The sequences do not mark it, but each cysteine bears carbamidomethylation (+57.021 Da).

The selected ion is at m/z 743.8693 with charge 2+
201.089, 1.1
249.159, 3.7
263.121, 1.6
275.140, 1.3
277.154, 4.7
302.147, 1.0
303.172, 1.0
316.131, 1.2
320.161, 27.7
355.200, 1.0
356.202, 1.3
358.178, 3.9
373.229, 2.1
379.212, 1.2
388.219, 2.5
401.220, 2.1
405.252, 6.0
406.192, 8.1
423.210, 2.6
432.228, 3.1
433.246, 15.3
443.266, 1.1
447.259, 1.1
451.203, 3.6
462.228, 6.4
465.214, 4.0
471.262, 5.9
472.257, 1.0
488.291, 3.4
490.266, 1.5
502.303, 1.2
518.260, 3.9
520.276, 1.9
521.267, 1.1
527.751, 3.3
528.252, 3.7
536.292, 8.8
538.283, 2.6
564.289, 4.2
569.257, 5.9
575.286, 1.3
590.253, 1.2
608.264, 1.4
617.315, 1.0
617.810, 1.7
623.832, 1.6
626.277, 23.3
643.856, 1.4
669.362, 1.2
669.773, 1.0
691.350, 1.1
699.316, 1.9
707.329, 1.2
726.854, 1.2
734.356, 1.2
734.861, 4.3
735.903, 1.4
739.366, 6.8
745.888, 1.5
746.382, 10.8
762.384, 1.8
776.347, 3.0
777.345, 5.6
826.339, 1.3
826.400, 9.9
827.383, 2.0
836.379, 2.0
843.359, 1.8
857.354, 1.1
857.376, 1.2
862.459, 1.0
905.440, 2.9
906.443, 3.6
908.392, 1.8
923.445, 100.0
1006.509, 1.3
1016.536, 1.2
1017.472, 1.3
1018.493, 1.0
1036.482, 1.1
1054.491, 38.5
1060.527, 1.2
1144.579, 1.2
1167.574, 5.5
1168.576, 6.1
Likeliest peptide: GVYLMPSIGYGSDK
Probability: 0.80
Also possible: GVYIMPSIGYGSDK [0.20]
I/L variants: identical fragment masses.
Assignments, assuming the first: 406.192 y4+; 569.257 y5+; 626.277 y6+; 739.366 y7+; 826.400 y8+; 923.445 y9+; 462.228 y9++; 1054.491 y10+; 527.751 y10++; 1167.574 y11+; 320.161 b3+; 433.246 b4+; 564.289 b5+; 608.264 y6-H2O+; 905.440 y9-H2O+; 1036.482 y10-H2O+; 575.286 y11-H2O++; 302.147 b3-H2O+; 405.252 a4+; 536.292 a5+; 734.861 precursor-H2O++; 249.159 int(YL-CO); 277.154 int(YL); 316.131 int(MPS); 355.200 int(PSIG); 518.260 int(PSIGY); 528.252 y10++ isotope; 1168.576 y11+ isotope

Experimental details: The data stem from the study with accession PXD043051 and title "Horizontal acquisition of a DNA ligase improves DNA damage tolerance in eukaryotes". Sample organism: Adineta vaga. The sample: material: whole animal soluble protein extract. Protein cleavage by trypsin. The spectra were recorded on timsTOF Pro.